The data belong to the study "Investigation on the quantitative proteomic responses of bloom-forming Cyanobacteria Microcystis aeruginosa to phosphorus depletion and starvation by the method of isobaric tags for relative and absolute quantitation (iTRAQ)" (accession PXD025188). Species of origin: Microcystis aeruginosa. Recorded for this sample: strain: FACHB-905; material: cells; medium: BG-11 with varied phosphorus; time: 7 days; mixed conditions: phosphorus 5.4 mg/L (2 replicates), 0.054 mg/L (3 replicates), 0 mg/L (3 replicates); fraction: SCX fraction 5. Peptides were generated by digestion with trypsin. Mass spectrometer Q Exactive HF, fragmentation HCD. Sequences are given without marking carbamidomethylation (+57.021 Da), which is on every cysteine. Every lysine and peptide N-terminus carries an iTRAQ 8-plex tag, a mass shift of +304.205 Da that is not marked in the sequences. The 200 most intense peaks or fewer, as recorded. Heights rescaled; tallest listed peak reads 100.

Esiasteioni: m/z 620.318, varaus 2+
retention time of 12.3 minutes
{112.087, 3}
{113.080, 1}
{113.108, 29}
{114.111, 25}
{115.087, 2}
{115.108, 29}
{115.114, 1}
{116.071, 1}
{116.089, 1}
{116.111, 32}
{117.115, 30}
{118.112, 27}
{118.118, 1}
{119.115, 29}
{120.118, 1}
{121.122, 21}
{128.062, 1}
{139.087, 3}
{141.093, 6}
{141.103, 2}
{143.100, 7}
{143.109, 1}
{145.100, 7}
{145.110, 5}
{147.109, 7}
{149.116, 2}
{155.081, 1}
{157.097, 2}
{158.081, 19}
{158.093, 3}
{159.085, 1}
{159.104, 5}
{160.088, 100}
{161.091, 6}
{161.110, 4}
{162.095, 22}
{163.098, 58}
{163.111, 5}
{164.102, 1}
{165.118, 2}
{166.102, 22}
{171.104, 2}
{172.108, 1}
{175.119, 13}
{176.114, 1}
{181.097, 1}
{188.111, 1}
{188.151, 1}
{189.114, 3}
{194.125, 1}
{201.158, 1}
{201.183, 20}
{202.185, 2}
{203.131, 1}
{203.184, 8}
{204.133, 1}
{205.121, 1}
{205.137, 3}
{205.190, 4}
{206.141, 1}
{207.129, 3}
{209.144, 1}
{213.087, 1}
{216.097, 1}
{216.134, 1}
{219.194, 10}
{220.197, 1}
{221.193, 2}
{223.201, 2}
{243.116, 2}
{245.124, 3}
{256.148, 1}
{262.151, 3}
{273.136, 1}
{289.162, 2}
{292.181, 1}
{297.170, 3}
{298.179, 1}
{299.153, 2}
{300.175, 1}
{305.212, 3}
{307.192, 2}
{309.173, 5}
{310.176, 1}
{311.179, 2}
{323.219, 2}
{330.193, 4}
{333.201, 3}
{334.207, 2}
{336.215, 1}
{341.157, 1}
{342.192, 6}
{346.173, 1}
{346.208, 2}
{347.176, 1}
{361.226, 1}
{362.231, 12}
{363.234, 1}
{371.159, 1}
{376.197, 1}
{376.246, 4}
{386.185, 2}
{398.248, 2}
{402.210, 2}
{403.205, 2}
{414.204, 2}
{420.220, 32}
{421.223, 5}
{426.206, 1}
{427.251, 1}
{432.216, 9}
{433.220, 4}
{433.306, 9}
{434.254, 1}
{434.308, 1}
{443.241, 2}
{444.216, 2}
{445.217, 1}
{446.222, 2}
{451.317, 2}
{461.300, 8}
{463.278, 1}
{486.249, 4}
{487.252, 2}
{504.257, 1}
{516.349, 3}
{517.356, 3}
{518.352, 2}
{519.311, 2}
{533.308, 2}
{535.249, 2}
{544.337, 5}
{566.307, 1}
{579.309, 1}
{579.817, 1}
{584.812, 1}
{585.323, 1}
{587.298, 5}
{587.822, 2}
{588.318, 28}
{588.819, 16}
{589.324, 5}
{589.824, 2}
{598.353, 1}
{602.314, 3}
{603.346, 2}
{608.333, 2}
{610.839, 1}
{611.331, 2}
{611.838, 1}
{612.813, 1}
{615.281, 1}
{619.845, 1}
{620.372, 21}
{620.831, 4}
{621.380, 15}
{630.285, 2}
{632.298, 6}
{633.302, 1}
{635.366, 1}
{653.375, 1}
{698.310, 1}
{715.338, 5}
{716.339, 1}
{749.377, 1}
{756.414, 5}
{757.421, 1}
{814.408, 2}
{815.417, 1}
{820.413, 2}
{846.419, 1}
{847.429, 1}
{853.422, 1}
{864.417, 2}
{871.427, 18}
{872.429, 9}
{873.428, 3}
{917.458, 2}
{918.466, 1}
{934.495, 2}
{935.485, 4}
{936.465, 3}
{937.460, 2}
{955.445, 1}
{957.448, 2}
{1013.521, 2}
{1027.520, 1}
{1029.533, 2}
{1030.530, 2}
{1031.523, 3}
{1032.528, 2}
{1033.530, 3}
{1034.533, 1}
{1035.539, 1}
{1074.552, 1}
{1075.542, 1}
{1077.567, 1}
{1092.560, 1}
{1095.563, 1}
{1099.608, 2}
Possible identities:
#1 GVM[Oxidation]PDGTSR 99%
Mods: oxidation on M3
Molecular formula: C43[13C]7H86N15[15N]O18S
Monoisotopic mass: 1238.6232 Da
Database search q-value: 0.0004
Protein: S-(hydroxymethyl)glutathione dehydrogenase (MAE_21280, B0JFU5)
Protein's organism: Microcystis aeruginosa
Precursor neutral mass: 1238.621 Da
Ion assignments:
112.087,R-17 immonium
113.108,tag reporter
114.111,tag reporter
115.108,tag reporter
115.114,tag reporter
116.111,tag reporter
117.115,tag reporter
118.112,tag reporter
118.118,tag reporter
119.115,tag reporter
120.118,tag reporter
121.122,tag reporter
158.093,y1-17
175.119,y1
245.124,y2-17
262.151,y2
305.212,whole tag
346.173,y3-17
362.231,b1
363.234,b1+i
402.210,y4-18
420.220,y4
421.223,y4+i
433.306,a2
434.308,a2+i
461.300,b2
535.249,y5
544.337,b3-64
588.318,prec-64(2+)
588.819,prec-64(2+)+i
589.324,prec-64(2+)+2i
589.824,prec-64(2+)+3i
608.333,b3
615.281,y6-17
632.298,y6
633.302,y6+i
715.338,y7-64
716.339,y7-64+i
756.414,b5-64
757.421,b5-64+i
814.408,y8-64
815.417,y8-64+i
820.413,b5